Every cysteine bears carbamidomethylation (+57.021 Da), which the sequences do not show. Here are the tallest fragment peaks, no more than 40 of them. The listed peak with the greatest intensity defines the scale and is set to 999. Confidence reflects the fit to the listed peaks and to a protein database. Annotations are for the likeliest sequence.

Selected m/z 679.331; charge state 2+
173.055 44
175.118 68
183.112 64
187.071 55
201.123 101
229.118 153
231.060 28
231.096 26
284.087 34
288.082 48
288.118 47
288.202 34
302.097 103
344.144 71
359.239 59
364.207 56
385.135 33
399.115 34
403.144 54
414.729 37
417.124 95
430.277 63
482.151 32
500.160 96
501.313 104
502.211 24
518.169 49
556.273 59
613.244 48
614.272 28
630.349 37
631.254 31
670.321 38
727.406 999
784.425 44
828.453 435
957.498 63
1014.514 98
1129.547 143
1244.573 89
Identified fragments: 175.118 -> y1, 288.202 -> y2, 359.239 -> y3, 430.277 -> y4, 501.313 -> y5, 630.349 -> y6, 727.406 -> y7, 364.207 -> y7^2+, 828.453 -> y8, 414.729 -> y8^2+, 957.498 -> y9, 1014.514 -> y10, 1129.547 -> y11, 1244.573 -> y12, 229.118 -> b2, 344.144 -> b3, 631.254 -> b6, 556.273 -> y11-H2O^2+, 614.272 -> y12-NH3^2+, 613.244 -> b6-H2O, 201.123 -> a2, 670.321 -> p-H2O^2+, 173.055 -> int. DG, 187.071 -> int. GE, 231.060 -> int. DD, 231.096 -> int. ET, 284.087 -> int. DGE-H2O, 288.082 -> int. DDG, 288.118 -> int. GET, 302.097 -> int. DGE, 403.144 -> int. DGET, 417.124 -> int. DDGE
Potential peptides:
* IDDGETPEAAALR	99%
Monoisotopic mass: 1356.6521 Da | Cleavages seen: 12 of 12 | Protein's organism: Homo sapiens | Order not shown by the fragments: none

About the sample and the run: The biological source of the sample is Homo sapiens. Conditions of this sample: extract: multidrug inhibitor bead kinase enrichment; method: 2 m monolithic silica-C18 column, Q Exactive. Fragmentation: HCD.